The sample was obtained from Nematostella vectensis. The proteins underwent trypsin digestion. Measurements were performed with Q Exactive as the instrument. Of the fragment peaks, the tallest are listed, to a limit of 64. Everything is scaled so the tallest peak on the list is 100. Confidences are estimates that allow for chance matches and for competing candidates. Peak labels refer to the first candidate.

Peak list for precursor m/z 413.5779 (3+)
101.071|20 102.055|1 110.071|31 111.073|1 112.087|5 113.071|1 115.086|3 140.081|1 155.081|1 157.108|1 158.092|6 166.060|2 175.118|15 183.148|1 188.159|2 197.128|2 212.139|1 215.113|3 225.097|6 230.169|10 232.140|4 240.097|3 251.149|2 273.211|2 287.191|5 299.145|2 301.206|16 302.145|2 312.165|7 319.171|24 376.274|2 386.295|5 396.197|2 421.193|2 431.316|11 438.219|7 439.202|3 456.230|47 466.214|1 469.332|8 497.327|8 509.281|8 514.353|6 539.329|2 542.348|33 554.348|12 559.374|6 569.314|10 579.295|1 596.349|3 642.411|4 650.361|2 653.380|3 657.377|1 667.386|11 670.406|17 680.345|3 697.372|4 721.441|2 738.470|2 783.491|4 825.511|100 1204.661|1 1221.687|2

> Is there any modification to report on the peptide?
Yes, it has a TMT 6/10/11-plex tag on the N-terminus.

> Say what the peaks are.
- y1, 175.118
- y2, 232.140
- y3, 319.171
- y4, 456.230
- y5, 569.314
- y6, 697.372
- b1, 301.206
- b3, 542.348
- b4, 670.406
- b5, 783.491
- y1-H2O, 157.108
- y1-NH3, 158.092
- y2-NH3, 215.113
- y3-NH3, 302.145
- y4-H2O, 438.219
- y4-NH3, 439.202
- y6-NH3, 680.345
- b4-NH3, 653.380
- a1, 273.211
- a2, 386.295
- a3, 514.353
- a4, 642.411
- internal HS, 225.097
- internal IH, 251.149
- imm(Q), 101.071
- imm(H), 110.071
- imm(R-NH3), 112.087
- cleaved tag, 230.169
- imm(H) M+1, 111.073

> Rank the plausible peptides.
[TMT6plex]-ALQQIHSGR [firm, 99%]

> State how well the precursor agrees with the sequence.
Error in ppm: +2.0 (calculated m/z 413.5771).

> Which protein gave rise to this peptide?
Ig-like domain-containing protein (NEMVEDRAFT_v1g2183, A7T5G7), residues 123 to 131.